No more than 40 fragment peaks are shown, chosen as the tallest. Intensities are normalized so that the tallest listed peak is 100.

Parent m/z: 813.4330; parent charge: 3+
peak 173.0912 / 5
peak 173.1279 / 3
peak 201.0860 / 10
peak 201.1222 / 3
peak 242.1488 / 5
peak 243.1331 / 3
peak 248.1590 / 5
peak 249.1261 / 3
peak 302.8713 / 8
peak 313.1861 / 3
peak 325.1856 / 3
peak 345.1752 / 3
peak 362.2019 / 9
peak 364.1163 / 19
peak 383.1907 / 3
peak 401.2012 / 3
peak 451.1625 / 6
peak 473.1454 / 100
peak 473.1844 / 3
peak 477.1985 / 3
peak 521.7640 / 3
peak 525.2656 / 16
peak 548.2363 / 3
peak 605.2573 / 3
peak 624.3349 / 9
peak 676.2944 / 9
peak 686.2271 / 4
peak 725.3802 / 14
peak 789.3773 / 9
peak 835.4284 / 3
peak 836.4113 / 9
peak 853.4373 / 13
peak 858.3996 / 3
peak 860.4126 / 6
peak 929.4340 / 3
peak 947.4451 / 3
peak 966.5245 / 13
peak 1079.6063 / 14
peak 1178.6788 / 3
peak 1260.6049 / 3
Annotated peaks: a(2) 173.09, internal SL-CO 173.13, b(2) 201.09, internal SL 201.12, internal LQ 242.15, internal LE 243.13, y(2) 248.16, internal LQA 313.19, y(3)-NH3 345.18, y(3) 362.20, b(3) 364.12, internal ASLE 401.20, b(4) 477.20, y(4) 525.27, b(5) 605.26, y(5) 624.33, b(6) 676.29, y(6) 725.38, b(7) 789.38, y(7)-H2O 835.43, y(7)-NH3 836.41, y(7) 853.44, b(8) 860.41, b(9)-H2O 929.43, b(9) 947.45, y(8) 966.52, y(9) 1079.61, y(10) 1178.68, b(12) 1260.60
Plausible peptides:
#1 AEM[Dioxidation]LQALASLEAVLLQTVYNTK: fairly confident
Modifications: dioxidation on M3
Explained intensity: 60%
Backbone bonds with an ion: 17 of 21
Source protein: Basement membrane-specific heparan sulfate proteoglycan core protein (Hspg2, Q05793)
Location: 680-701
Taxon: Mus musculus
Stretches of unproven order: A1-E2, L10-A12, T21-K22

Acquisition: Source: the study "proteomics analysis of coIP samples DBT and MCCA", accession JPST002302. Biological source: Mus musculus. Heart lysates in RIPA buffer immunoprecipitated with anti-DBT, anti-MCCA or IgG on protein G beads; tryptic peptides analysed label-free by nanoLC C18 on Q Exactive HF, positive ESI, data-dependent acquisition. enzyme=trypsin. Fragmentation mode: HCD.